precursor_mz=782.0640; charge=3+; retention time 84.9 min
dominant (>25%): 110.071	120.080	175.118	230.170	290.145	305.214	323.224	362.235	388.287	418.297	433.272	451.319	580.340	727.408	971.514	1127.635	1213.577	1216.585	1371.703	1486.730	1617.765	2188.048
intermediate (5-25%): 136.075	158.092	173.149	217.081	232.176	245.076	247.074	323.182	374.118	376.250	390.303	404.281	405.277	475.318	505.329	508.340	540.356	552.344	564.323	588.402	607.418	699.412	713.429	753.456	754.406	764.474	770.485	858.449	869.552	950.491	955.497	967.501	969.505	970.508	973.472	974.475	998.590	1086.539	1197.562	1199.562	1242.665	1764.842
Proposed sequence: [TMTpro]-GAFFMDEDEEVYK[TMTpro]R, 99%
Modified residues: a TMTpro tag on the N-terminus and a TMTpro tag on K13; Intensity explained: 53%; Backbone bonds with an ion: 13 of 13; Order taken from the database: none
Fragment assignments: 175.12 y1+ | 607.42 y2+ | 770.49 y3+ | 869.55 y4+ | 998.59 y5+ | 1127.64 y6+ | 564.32 y6++ | 1242.67 y7+ | 1371.70 y8+ | 1486.73 y9+ | 1617.77 y10+ | 1764.84 y11+ | 362.24 b1+ | 433.27 b2+ | 580.34 b3+ | 727.41 b4+ | 858.45 b5+ | 973.47 b6+ | 158.09 y1-NH3+ | 753.46 y3-NH3+ | 405.28 a2+ | 552.34 a3+ | 699.41 a4+ | 217.08 internal DE-CO | 245.08 internal DE | 247.07 internal MD | 374.12 internal EDE | 120.08 immonium F | 136.08 immonium Y | 305.21 intact tag | 974.48 b6+ isotope

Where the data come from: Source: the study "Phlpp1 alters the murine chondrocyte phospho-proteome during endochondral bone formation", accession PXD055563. Species sampled: Mus musculus. The sample: material: chondrocytes; extract: total protein (unenriched); fraction: 12. Digestion: trypsin. Instrument = Orbitrap Fusion Lumos.